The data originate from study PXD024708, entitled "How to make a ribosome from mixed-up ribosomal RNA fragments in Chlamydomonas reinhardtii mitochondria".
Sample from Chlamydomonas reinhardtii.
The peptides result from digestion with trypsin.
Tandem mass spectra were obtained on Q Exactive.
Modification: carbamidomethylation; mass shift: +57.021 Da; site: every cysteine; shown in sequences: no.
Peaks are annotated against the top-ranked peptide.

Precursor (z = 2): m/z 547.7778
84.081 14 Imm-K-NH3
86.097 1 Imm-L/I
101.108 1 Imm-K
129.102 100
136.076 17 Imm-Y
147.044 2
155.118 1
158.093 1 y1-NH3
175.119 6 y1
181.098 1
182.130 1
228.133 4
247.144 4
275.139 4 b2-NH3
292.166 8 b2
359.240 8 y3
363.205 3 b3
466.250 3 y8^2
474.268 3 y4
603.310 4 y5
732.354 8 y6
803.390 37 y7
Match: YKAEEDALR - 0.99
Mods: none
Elemental formula: C47H75N13O17
Cleavages seen: 7 of 8
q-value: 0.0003
Residues whose order the peaks leave open: A7-L8